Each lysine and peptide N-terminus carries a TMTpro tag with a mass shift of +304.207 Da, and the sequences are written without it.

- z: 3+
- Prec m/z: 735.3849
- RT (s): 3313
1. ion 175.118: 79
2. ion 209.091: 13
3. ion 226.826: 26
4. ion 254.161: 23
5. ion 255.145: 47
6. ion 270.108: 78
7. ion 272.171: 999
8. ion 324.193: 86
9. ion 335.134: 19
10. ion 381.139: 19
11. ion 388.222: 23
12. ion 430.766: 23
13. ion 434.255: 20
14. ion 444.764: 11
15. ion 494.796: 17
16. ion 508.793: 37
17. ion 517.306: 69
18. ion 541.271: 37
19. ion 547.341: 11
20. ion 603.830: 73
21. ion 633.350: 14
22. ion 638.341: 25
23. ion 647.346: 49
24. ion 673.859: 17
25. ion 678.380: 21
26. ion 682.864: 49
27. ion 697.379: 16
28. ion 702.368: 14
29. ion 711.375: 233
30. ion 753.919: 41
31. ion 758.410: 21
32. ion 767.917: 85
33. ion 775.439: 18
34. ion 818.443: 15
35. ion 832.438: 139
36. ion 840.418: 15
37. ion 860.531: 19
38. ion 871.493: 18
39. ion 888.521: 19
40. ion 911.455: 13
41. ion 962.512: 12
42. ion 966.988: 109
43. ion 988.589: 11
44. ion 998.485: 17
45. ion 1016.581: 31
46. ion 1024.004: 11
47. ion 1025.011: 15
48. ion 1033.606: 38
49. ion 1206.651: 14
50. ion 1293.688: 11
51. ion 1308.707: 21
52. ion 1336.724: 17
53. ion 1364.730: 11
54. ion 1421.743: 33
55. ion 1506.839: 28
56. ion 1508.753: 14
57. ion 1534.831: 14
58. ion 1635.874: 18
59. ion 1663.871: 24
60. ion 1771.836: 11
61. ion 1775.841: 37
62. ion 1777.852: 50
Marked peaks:
175.118 → y_1+
272.171 → y_2+
541.271 → y_5+
840.418 → y_8+
911.455 → y_9+
998.485 → y_10+
324.193 → b_3++
775.439 → b_4+
388.222 → b_4++
888.521 → b_5+
444.764 → b_5++
1016.581 → b_6+
508.793 → b_6++
1206.651 → b_7+
603.830 → b_7++
1293.688 → b_8+
647.346 → b_8++
1364.730 → b_9+
682.864 → b_9++
1421.743 → b_10+
711.375 → b_10++
1534.831 → b_11+
767.917 → b_11++
1663.871 → b_12+
832.438 → b_12++
966.988 → b_15++
254.161 → y_2-H2O+
255.145 → y_2-NH3+
758.410 → b_4-NH3+
871.493 → b_5-NH3+
638.341 → b_8-H2O++
673.859 → b_9-H2O++
702.368 → b_10-H2O++
860.531 → a_5+
988.589 → a_6+
1336.724 → a_9+
1506.839 → a_11+
1635.874 → a_12+
270.108 → internal PGD
Peptide matches:
1. RADQIQW(+3.99)SAGIEPGDPR: 90%
Elemental formula: C88[13C]7H151N27[15N]2O31 | Monoisotopic mass: 2203.1306 Da | Matched intensity: 83% | Bond coverage: 12 of 16 | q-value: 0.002

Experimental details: Proteins were proteolysed with trypsin. Mass spectrometer: Orbitrap Fusion Lumos.